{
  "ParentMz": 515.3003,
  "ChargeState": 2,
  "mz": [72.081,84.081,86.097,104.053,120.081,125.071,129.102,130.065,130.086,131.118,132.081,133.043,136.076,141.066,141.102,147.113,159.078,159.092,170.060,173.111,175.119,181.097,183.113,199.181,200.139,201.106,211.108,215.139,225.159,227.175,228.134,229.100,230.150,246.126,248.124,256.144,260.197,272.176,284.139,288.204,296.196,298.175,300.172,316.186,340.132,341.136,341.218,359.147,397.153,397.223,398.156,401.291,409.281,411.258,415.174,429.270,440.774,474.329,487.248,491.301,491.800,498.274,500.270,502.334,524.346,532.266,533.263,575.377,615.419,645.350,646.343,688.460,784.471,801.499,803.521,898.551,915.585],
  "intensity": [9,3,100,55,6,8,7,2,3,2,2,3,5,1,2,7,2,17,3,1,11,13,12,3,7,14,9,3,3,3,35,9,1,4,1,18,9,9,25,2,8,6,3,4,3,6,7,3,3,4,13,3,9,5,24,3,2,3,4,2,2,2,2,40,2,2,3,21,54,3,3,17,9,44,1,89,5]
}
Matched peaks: 175.12 -> y1 +R, 288.20 -> y2 +L, 401.29 -> y3 +I, 502.33 -> y4 +T, 615.42 -> y5 +I, 801.50 -> y6 +W, 898.55 -> y7 +P, 229.10 -> b2 +MP, 784.47 -> y6-NH3, 440.77 -> y7-H2O^2+, 201.11 -> a2, 199.18 -> internal IL-CO, 215.14 -> internal IT, 227.18 -> internal IL, 256.14 -> internal PW-CO, 272.18 -> internal WI-CO, 284.14 -> internal PW, 300.17 -> internal WI, 397.22 -> internal PWI, 498.27 -> internal PWIT, 86.10 -> imm(L/I), 104.05 -> imm(M), 159.09 -> imm(W)
Best hit: MPWITILR (99%)
Elemental formula: C49H80N12O10S
Error: +1.9 ppm
Share of listed intensity explained: 62%
Bonds covered: 7 of 7
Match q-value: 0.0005
Organism: Nematostella vectensis
Precursor neutral mass: 1028.586 Da
Stretches of unproven order: none

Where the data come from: Sample origin: Nematostella vectensis. Cleaved with trypsin. The instrument used was Q Exactive. Fragment m/z values are singly charged equivalents where a charge could be assigned, and as recorded otherwise.